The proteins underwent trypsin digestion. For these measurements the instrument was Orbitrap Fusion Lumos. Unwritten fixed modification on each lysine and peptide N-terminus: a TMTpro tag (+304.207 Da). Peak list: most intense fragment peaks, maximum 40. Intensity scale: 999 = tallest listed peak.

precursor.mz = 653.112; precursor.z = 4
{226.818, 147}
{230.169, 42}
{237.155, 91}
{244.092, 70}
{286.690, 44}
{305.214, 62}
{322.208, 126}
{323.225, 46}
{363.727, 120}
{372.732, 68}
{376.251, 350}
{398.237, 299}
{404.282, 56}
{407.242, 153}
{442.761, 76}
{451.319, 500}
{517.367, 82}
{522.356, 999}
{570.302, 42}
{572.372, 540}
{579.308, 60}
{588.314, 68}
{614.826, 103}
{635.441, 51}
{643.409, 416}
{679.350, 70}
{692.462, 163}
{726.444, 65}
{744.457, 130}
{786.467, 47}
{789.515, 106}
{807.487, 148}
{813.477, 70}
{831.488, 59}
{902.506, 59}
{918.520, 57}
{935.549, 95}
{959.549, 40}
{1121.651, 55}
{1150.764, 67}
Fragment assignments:
m/z 522.356: y2
m/z 572.372: b3
m/z 451.319: y1
m/z 643.409: b4
m/z 376.251: b1
m/z 692.462: y4
m/z 807.487: y5
m/z 744.457: b5
m/z 935.549: y6
m/z 244.092: internal-QD
m/z 813.477: b6-H2O
m/z 726.444: b5-H2O
m/z 305.214: cleaved tag
m/z 831.488: b6
m/z 918.520: y6-NH3
m/z 1121.651: y8
m/z 635.441: y3
m/z 959.549: b8
Proposed peptide: APVATSAGDTAEISVQDGIAK, very strong
Mods: only the fixed ones | Theoretical neutral mass: 2608.4205 Da | Bonds covered: 13 of 20 | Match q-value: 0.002 | From protein: Uncharacterized protein (Bd0991, Q6MP73) | Position in protein: 18-38 | Taxon: Bdellovibrio bacteriovorus | Neutral mass: 2608.419 Da | Termini: one end was not made by the enzyme